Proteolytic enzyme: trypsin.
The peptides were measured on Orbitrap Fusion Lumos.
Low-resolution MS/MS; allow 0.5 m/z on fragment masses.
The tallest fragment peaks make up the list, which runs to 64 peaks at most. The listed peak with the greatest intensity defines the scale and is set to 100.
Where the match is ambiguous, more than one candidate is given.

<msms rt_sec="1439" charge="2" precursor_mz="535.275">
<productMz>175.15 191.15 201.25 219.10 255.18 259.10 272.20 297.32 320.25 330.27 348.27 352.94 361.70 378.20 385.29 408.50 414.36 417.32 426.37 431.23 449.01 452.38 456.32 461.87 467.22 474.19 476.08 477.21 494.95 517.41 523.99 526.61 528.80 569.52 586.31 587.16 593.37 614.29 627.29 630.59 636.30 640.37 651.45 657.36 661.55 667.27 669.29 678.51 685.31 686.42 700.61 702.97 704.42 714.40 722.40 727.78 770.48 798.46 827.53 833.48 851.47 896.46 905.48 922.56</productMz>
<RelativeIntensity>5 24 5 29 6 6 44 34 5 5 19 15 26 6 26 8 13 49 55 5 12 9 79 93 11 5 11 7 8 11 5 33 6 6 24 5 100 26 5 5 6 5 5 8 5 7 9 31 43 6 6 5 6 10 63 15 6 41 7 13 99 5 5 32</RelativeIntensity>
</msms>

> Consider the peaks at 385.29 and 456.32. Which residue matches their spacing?
The gap comes to 71.03. The residue that fits is alanine (A), residue mass 71.04.

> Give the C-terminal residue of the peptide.
Arginine (R)

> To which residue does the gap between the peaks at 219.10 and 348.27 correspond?
The step is 129.17; glutamate (E) has residue mass 129.04 and matches it.

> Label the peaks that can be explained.
y1 (175.15); a2 (191.15); b2-H2O (201.25); b2 (219.10); y2-NH3 (255.18); y2 (272.20); y5^2 (297.32); a3 (320.25); b3-H2O (330.27); b3 (348.27); y6-H2O^2 (352.94); y6^2 (361.70); y3 (385.29); y7^2 (426.37); y4 (456.32); y8^2 (461.87); b4 (477.21); p-H2O^2 (526.61); a5 (586.31); y5 (593.37); b5 (614.29); a6 (657.36); b6-H2O (667.27); b6 (685.31); b6 isotope (686.42); y6-H2O (704.42); y6 (722.40); a7 (770.48); b7 (798.46); y7-H2O (833.48); y7 (851.47); y8-NH3 (905.48); y8 (922.56)

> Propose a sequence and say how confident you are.
FAEEHAIPR (prob. 99%)

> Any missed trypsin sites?
The peptide contains none.

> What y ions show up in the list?
y1, y2, y3, y4, y5, y6, y7 and y8.

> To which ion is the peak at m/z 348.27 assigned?
m/z 348.27 is labelled b3, which refers to the first 3 residues (FAE), charge 1+.

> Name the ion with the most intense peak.
The peak at m/z 593.37 is the ion y5, which here means the last 5 residues (HAIPR), charge 1+.